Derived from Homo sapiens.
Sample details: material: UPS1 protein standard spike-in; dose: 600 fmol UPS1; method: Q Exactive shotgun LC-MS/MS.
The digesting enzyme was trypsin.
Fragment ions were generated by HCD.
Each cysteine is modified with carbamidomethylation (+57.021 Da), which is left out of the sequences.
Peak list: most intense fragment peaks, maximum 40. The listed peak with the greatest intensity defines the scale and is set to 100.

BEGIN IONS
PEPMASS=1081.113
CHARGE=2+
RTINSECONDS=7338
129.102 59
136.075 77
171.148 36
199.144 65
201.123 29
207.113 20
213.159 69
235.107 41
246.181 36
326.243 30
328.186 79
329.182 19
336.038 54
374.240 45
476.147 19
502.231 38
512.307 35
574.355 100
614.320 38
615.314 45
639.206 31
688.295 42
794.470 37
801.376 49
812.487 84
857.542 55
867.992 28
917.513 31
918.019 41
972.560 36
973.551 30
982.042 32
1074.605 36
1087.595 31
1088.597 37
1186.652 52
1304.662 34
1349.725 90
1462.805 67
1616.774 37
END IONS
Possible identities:
- VVEVGSKIYVDDGLISLQVK: 99%
Species: Homo sapiens | Observed mass: 2160.211 Da
Peak annotations: 129.102 y1-H2O+, 136.075 imm. Y, 171.148 a2+, 199.144 b2+, 201.123 internal IS, 246.181 y2+, 328.186 b3+, 329.182 internal SLQ, 374.240 y3+, 574.355 y5+, 794.470 b8-H2O+, 812.487 b8+, 857.542 y8+, 867.992 y16++, 917.513 y17++, 918.019 y17++ isotope, 972.560 y9+, 982.042 y18++, 1074.605 b10+, 1087.595 y10+, 1088.597 y10+ isotope, 1186.652 y11+, 1304.662 b12+, 1349.725 y12+, 1462.805 y13+